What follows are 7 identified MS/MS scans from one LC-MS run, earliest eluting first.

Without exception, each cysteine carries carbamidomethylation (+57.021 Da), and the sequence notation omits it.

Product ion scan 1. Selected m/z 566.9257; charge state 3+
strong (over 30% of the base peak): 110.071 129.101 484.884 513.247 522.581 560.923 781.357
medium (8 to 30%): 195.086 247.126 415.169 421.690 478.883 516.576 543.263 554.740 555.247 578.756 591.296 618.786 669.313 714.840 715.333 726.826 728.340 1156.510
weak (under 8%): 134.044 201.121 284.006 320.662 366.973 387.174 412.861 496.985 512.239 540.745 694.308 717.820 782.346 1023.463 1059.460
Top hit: HGGYKPSDEHKTDLN(+0.98) - very strong
Chemical formula: C72H107N21O27
Calculated mass: 1697.7645 Da
Precursor error: -5.4 ppm
Bonds covered: 11 of 14
Labelled peaks:
- 134.044: y1
- 247.126: y2
- 591.296: y5
- 1059.460: y9
- 1156.510: y10
- 578.756: y10 2+
- 781.357: y14 2+
- 195.086: b2
- 415.169: b4
- 543.263: b5
- 320.662: b6 2+
- 421.690: b8 2+
- 554.740: b10 2+
- 618.786: b11 2+
- 669.313: b12 2+
- 726.826: b13 2+
- 715.333: y12-H2O 2+
- 717.820: b13-H2O 2+
- 387.174: a4
- 560.923: precursor-H2O 3+
- 694.308: internal PSDEHK
- 110.071: imm(H)

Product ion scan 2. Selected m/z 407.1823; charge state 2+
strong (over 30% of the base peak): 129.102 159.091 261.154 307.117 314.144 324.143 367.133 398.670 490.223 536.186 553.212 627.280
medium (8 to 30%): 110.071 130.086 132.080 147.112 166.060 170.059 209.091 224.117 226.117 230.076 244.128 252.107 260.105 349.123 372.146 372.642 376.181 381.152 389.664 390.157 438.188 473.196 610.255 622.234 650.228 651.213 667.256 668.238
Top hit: WHNDNK - very strong
Chemical formula: C35H48N12O11
Calculated mass: 812.3566 Da
Precursor error: -8.0 ppm
Bonds covered: 5 of 5
Labelled peaks:
- 147.112: y1
- 261.154: y2
- 376.181: y3
- 490.223: y4
- 627.280: y5
- 314.144: y5 2+
- 324.143: b2
- 438.188: b3
- 553.212: b4
- 667.256: b5
- 129.102: y1-H2O
- 130.086: y1-NH3
- 244.128: y2-NH3
- 473.196: y4-NH3
- 610.255: y5-NH3
- 536.186: b4-NH3
- 650.228: b5-NH3
- 398.670: precursor-NH3 2+
- 230.076: internal ND
- 252.107: internal HN
- 367.133: internal HND
- 110.071: imm(H)
- 159.091: imm(W)

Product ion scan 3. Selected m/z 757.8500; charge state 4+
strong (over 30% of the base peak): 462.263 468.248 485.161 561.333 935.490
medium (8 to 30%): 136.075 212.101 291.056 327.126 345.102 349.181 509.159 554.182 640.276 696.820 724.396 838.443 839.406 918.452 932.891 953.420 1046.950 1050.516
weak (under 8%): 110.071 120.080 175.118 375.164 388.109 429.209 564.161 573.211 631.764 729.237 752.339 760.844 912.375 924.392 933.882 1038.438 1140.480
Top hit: DEHKTDLNPDNLQGGDDLDPNYVLSSR with an M+1 precursor - strong
Chemical formula: C126H195N37O50
Calculated mass: 3026.3854 Da
Bonds covered: 13 of 26
Labelled peaks:
- 175.118: y1
- 349.181: y3
- 462.263: y4
- 561.333: y5
- 724.396: y6
- 838.443: y7
- 935.490: y8
- 468.248: y8 2+
- 1050.516: y9
- 953.420: b8
- 640.276: b11 2+
- 696.820: b12 2+
- 760.844: b13 2+
- 932.891: b17 2+
- 1046.950: b19 2+
- 631.764: b11-NH3 2+
- 752.339: b13-NH3 2+
- 1038.438: b19-NH3 2+
- 212.101: internal NP
- 327.126: internal NPD
- 345.102: internal GGDD
- 375.164: internal PNY
- 110.071: imm(H)
- 136.075: imm(Y)

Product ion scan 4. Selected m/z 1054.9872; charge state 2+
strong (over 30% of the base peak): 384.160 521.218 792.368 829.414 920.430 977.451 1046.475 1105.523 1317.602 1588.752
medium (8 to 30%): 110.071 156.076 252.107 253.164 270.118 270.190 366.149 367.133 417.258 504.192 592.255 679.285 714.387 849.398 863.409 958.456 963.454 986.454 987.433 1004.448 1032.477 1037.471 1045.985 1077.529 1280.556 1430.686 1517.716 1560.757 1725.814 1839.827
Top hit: LRFPAEDEFPDLSAHNNH - very strong
Chemical formula: C93H133N27O30
Calculated mass: 2107.9712 Da
Precursor error: -5.4 ppm
Bonds covered: 13 of 17
Labelled peaks:
- 156.076: y1
- 270.118: y2
- 384.160: y3
- 521.218: y4
- 592.255: y5
- 679.285: y6
- 792.368: y7
- 1004.448: y9
- 1280.556: y11
- 270.190: b2
- 417.258: b3
- 714.387: b6
- 829.414: b7
- 958.456: b8
- 1105.523: b9
- 1317.602: b11
- 1430.686: b12
- 1517.716: b13
- 1588.752: b14
- 1725.814: b15
- 863.409: b15 2+
- 920.430: b16 2+
- 977.451: b17 2+
- 252.107: y2-H2O
- 366.149: y3-H2O
- 367.133: y3-NH3
- 504.192: y4-NH3
- 253.164: b2-NH3
- 1077.529: a9
- 1560.757: a14
- 1045.985: precursor-H2O 2+
- 1046.475: precursor-NH3 2+
- 110.071: imm(H)

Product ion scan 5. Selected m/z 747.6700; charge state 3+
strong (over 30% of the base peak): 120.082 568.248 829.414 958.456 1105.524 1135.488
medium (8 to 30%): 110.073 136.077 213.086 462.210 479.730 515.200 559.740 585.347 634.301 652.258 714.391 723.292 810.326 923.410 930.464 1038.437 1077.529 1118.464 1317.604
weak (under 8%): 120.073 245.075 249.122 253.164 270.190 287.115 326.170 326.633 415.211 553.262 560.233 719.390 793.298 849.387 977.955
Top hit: LRFPAEDEFPDLSAHNNHM with an M+1 precursor - strong
Chemical formula: C98H142N28O31S
Calculated mass: 2239.0117 Da
Bonds covered: 13 of 18
Labelled peaks:
- 287.115: y2
- 515.200: y4
- 652.258: y5
- 326.633: y5 2+
- 723.292: y6
- 810.326: y7
- 923.410: y8
- 462.210: y8 2+
- 1038.437: y9
- 1135.488: y10
- 568.248: y10 2+
- 270.190: b2
- 585.347: b5
- 714.391: b6
- 829.414: b7
- 415.211: b7 2+
- 958.456: b8
- 479.730: b8 2+
- 1105.524: b9
- 553.262: b9 2+
- 1317.604: b11
- 793.298: y7-NH3
- 1118.464: y10-NH3
- 559.740: y10-NH3 2+
- 253.164: b2-NH3
- 930.464: a8
- 1077.529: a9
- 213.086: internal PD
- 245.075: internal ED
- 326.170: internal PDL
- 120.082: imm(F)

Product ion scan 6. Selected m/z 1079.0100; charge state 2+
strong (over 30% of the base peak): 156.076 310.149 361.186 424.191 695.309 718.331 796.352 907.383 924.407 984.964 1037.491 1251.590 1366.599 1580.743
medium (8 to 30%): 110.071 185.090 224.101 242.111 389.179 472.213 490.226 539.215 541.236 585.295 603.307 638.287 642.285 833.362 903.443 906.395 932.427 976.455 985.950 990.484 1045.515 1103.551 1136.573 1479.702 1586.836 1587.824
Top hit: STPSGFTLDDVIQTGVDNPGH - strong
Chemical formula: C92H141N25O35
Calculated mass: 2156.0022 Da
Precursor error: +1.5 ppm
Bonds covered: 15 of 20
Labelled peaks:
- 156.076: y1
- 310.149: y3
- 424.191: y4
- 539.215: y5
- 638.287: y6
- 695.309: y7
- 796.352: y8
- 924.407: y9
- 1037.491: y10
- 1136.573: y11
- 1251.590: y12
- 1366.599: y13
- 1479.702: y14
- 1580.743: y15
- 984.964: y19 2+
- 906.395: y9-H2O
- 907.383: y9-NH3
- 976.455: y19-NH3 2+
- 185.090: internal PS
- 224.101: internal PSG-H2O
- 242.111: internal PSG
- 389.179: internal PSGF
- 490.226: internal PSGFT
- 603.307: internal PSGFTL
- 110.071: imm(H)

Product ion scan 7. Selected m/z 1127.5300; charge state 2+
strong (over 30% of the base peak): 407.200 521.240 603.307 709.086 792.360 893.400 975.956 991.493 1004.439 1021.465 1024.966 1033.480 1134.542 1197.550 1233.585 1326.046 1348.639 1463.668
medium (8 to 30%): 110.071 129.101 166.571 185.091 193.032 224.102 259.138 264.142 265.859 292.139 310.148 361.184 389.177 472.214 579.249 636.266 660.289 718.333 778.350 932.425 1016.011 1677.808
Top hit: STPSGFTLDDVIQTGVDNPGHP - very strong
Chemical formula: C97H148N26O36
Calculated mass: 2253.0550 Da
Precursor error: -4.2 ppm
Bonds covered: 12 of 21
Labelled peaks:
- 310.148: y3
- 407.200: y4
- 521.240: y5
- 636.266: y6
- 792.360: y8
- 893.400: y9
- 1021.465: y10
- 1134.542: y11
- 1348.639: y13
- 1463.668: y14
- 1677.808: y16
- 1033.480: y20 2+
- 1233.585: b12
- 292.139: y3-H2O
- 1004.439: y10-NH3
- 932.425: y18-H2O 2+
- 975.956: y19-H2O 2+
- 1024.966: y20-NH3 2+
- 660.289: b7-H2O
- 185.091: internal PS
- 389.177: internal PSGF
- 603.307: internal PSGFTL
- 110.071: imm(H)

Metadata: Taxon: Homo sapiens. Precursor fragmentation: HCD.